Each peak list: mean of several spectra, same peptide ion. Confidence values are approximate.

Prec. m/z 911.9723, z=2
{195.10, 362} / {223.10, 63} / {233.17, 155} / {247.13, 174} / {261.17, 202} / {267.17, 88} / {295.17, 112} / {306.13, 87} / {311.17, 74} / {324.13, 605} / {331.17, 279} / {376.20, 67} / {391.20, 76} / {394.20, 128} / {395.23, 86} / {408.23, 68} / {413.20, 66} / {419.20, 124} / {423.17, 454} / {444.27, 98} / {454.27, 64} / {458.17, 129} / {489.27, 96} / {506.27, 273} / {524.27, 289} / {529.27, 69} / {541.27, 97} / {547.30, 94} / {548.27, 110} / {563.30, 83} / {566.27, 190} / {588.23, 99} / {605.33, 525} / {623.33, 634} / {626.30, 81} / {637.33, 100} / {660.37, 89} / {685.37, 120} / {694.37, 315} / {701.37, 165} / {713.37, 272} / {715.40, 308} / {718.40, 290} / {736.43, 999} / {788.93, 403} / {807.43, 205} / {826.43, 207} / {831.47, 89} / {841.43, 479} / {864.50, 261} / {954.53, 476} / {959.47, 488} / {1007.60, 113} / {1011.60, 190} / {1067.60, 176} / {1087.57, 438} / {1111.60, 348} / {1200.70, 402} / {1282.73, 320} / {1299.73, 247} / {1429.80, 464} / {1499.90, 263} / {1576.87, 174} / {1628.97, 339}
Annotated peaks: y2 247.13, y3 394.20, y4 541.27, y8 959.47, y9 1087.57, y10 1200.70, y11 1299.73, y12++ 701.37, y13 1499.90, y14 1628.97, b2 195.10, b3 324.13, b4 423.17, b5 524.27, b6 623.33, b7 736.43, b8 864.50, b12 1282.73, b13 1429.80, b13++ 715.40, b14 1576.87, b14++ 788.93, y3-H2O 376.20, b3-H2O 306.13, b5-H2O 506.27, b6-H2O 605.33, b7-H2O 718.40
Sequence: GHEVTVLKPSAYFFLD
Reliability: confident
PTMs: none
Chemical formula: C87H127N19O24
Monoisotopic mass: 1821.9301 Da
Protein: UDP-glucuronosyltransferase 2B2 (Ugt2b, P08541)
Order taken from the database: G1-H2, P9-Y12, L15-D16

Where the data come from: The sample was taken from Rattus norvegicus. Fragmentation method: CID. Fragment masses are of low resolution, good to about 0.5 m/z.